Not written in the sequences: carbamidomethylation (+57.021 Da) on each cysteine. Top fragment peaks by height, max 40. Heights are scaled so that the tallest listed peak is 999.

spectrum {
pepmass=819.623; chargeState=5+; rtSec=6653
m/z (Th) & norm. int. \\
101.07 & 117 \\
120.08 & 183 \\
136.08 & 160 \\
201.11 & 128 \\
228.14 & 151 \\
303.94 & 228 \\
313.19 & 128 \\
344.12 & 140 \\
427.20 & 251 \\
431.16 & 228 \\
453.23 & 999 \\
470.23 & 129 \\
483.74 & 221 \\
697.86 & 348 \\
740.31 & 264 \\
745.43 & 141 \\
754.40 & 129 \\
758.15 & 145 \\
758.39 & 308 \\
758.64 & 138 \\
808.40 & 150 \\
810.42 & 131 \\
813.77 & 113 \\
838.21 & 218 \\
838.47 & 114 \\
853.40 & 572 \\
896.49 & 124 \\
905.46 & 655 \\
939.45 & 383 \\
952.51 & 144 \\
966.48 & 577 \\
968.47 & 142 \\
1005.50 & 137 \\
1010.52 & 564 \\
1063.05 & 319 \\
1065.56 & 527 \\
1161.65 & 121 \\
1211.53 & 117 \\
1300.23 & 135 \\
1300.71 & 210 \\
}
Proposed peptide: HQQQSMLLVPMDSPGITVIRPLSVFGLEDPPGGHGEVR
Reliability: 60%
Neutral mass: 4093.079 Da
Peak assignments: y8 808.40; y9 905.46; y9^2+ 453.23; y29^3+ 1010.52; b6 740.31; b7 853.40; b7^2+ 427.20; b8 966.48; b8^2+ 483.74; b9 1065.56; int. PMDS 431.16; Q immonium 101.07; F immonium 120.08

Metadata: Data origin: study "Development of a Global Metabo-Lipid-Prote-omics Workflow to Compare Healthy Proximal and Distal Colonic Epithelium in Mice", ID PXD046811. The sample was obtained from Mus musculus. Sample conditions: genotype: wild type; health: healthy. Protein cleavage by trypsin. Instrument: Q Exactive HF-X, HCD.